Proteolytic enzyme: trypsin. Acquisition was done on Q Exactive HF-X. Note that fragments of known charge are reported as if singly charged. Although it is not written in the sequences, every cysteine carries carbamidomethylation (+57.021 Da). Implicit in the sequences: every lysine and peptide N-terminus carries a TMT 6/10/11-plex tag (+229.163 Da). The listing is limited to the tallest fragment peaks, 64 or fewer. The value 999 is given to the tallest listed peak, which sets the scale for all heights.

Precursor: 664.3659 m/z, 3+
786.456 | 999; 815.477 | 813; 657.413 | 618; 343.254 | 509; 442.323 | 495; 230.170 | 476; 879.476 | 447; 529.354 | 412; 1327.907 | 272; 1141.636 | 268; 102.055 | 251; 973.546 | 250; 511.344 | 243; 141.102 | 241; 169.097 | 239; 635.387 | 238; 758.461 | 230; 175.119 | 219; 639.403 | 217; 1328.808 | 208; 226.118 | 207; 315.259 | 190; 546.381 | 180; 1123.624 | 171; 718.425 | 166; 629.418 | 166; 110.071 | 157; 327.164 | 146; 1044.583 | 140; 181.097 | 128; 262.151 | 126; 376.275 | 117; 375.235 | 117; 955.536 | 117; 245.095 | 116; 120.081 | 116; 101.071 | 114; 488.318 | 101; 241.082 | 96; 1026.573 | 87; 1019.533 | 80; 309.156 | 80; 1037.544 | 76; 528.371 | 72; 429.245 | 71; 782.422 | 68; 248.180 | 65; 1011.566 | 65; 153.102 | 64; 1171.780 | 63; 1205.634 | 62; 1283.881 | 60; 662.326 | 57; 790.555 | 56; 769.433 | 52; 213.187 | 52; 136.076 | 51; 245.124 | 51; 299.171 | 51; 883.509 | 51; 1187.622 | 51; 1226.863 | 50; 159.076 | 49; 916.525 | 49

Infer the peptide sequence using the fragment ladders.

The precursor ion at m/z 664.3659 carries charge 3+, so its neutral mass is 1990.076 Da.

Reading from the C-terminal end, the y series starts at water plus a proton (19.018):
y1 175.119: +156.101 = R
y2 262.151: +87.032 = S
y3 375.235: +113.084 = L/I
y4 488.318: +113.083 = L/I
y5 635.387: +147.069 = F
y6 782.422: +147.035 = M(+15.99)
y7 879.476: +97.054 = P
y9 1037.544: +158.068 = a gap consistent with A + S, or G + T
y11 1205.634: +168.090 = a gap consistent with A + P
The gap from the last y ion to the whole peptide (MH+) is 785.45, which corresponds to a stretch of undetermined residues

For the b series, read from the N-terminus and start from a proton (1.007):
b1 343.254: +342.247 = L/I with the terminal +229.16
b2 442.323: +99.069 = V
b3 529.354: +87.031 = S
b4 657.413: +128.059 = Q
b5 786.456: +129.043 = E
b6 883.509: +97.053 = P
b(n) 1011.566: +128.057 = a gap consistent with Q, or A + G

The complement of y 1037.544 lies 71.04 from b 883.509: A
The complement of y 1037.544 lies 57.02 from b 1011.566: G
The complement of y 879.476 lies 101.05 from b 1011.566: T

Peptide matched to the spectrum: IVSQEPAGTPM[+15.9949]FLLSR, computed mass 1990.076 Da. The steps do not tell L from I, so the letters chosen there are not shown by the ladders.

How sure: 99%
Annotated peaks: 786.456 = b5; 815.477 = y7-64; 657.413 = b4; 343.254 = b1; 442.323 = b2; 230.170 = tag ion; 879.476 = y7; 529.354 = b3; 1141.636 = y11-64; 102.055 = imm. E; 973.546 = y9-64; 511.344 = b3-18; 141.102 = internal PA-28; 169.097 = internal PA; 635.387 = y5; 758.461 = a5; 175.119 = y1; 639.403 = b4-18; 226.118 = internal PAG; 315.259 = a1; 718.425 = y6-64; 629.418 = a4; 327.164 = internal PAGT; 1044.583 = y10-64; 262.151 = y2; 375.235 = y3; 245.095 = internal PM[+15.9949]; 120.081 = imm. F; 101.071 = imm. Q; 488.318 = y4; 1019.533 = y9-18; 1037.544 = y9; 782.422 = y6; 1011.566 = b8; 1205.634 = y11; 769.433 = b5-17; 245.124 = y2-17; 883.509 = b6; 1187.622 = y11-18; 159.076 = internal GT; 916.525 = y8-64